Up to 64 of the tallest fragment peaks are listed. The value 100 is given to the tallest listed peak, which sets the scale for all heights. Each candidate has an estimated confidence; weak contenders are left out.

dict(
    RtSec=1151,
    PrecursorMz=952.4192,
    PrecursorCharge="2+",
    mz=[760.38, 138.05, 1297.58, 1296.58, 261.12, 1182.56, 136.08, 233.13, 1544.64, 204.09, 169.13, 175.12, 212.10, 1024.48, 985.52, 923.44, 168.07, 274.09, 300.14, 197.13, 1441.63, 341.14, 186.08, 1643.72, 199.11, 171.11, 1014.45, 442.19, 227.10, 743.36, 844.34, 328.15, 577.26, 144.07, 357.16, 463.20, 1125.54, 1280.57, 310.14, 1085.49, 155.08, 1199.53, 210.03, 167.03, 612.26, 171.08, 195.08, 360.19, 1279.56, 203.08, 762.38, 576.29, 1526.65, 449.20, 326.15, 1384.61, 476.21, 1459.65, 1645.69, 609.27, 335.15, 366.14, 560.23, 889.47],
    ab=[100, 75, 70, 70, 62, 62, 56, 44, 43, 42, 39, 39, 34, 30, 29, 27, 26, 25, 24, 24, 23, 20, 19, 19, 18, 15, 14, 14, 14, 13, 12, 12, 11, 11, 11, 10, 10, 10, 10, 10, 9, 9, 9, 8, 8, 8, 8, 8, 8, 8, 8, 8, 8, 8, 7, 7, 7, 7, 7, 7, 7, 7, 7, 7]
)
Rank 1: YPVCGSDGTTYPSGCQLR
Match probability: 0.99
Formula: C80H122N22O28S2; Intensity explained: 55%; Bond coverage: 12 of 17; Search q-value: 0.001; Protein: Insulin-like growth factor-binding protein 7 (IGFBP7, Q16270); Organism: Homo sapiens; Neutral mass: 1902.824 Da
Identified fragments: 175.12: y1, 576.29: y5, 760.38: y7, 923.44: y8, 1024.48: y9, 1125.54: y10, 1182.56: y11, 1297.58: y12, 1384.61: y13, 1441.63: y14, 1544.64: y15, 1643.72: y16, 261.12: b2, 360.19: b3, 463.20: b4, 1279.56: y12-H2O, 1526.65: y15-H2O, 233.13: a2, 169.13: int. PV-CO, 197.13: int. PV, 203.08: int. VC, 300.14: int. PVC, 357.16: int. PVCG, 449.20: int. TYPS, 136.08: immonium Y, 1280.57: y12-H2O isotope

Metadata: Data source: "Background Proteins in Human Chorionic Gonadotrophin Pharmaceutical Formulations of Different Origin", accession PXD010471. The specimen is from Homo sapiens. The digestion used trypsin. These are HCD spectra acquired on Q Exactive.